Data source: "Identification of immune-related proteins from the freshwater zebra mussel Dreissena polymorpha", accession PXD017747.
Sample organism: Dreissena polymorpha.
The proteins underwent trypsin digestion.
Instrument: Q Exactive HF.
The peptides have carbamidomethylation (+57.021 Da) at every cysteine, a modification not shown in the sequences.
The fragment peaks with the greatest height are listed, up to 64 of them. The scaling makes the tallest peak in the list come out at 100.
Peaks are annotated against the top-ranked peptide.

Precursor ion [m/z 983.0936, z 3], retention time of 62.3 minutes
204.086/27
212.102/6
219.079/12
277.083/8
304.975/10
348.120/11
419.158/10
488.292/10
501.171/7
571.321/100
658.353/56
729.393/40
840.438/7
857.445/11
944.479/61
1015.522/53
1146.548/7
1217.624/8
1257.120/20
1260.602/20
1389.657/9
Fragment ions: {"y5": 571.321, "y6 +S": 658.353, "y7 +A": 729.393, "y8 +Q": 857.445, "y9 +S": 944.479, "y10 +A": 1015.522, "y11 +M": 1146.548, "y12 +N": 1260.602, "y13 +E": 1389.657, "b2 +AM(+15.99)": 219.079, "b3 +E": 348.120, "b4 +A": 419.158, "y8-NH3": 840.438, "internal-M(+15.99)E": 277.083}
Putative IDs:
1. AM(+15.99)EAGGQTTFCLQM(+15.99)ENMASQASPGIER, 0.90
Mods: oxidation on M2 and oxidation on M14
Chemical formula: C118H191N35O45S4
Error: -0.9 ppm
Intensity explained: 82%
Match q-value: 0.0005
Protein: Alpha-2-macroglobulin (DPMN_107739, A0A9D4K7I7)
Position in protein: 33-59
Taxon: Dreissena polymorpha
Order not shown by the fragments: A1-M2, G5-M14, P23-R27